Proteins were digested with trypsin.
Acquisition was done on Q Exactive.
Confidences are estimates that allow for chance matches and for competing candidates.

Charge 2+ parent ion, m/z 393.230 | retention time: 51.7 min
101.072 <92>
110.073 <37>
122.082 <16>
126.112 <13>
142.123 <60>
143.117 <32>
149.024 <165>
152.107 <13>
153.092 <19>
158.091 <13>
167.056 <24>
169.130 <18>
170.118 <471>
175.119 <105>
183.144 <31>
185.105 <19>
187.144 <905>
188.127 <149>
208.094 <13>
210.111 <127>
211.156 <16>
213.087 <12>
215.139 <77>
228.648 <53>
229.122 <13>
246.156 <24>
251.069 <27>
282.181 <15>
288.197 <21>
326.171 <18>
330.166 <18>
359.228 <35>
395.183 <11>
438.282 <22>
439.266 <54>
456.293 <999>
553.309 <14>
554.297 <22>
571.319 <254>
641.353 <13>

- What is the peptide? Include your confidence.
  TIDPLAR
How sure: 0.95

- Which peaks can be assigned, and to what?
  456.293 y(4), 187.144 a(2), 571.319 y(5), 175.119 y(1), 215.139 b(2), 439.266 y(4)-NH3, 228.648 y(4)++, 246.156 y(2), 554.297 y(5)-NH3, 438.282 y(4)-H2O, 330.166 b(3), 326.171 int IDP, 282.181 int PLA, 553.309 y(5)-H2O, 158.091 y(1)-NH3, 213.087 int DP

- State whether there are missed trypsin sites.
  No missed sites.

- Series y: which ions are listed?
  y1, y2, y4 and y5.

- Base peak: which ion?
  Ion: y(4). m/z: 456.293. Corresponds to the last 4 residues (PLAR), charge 1+.

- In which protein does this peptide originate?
  Small ribosomal subunit protein eS1 (GSPATT00037365001, A0CCR3), residues 18 to 24; it is shared, with other genes numbering 3.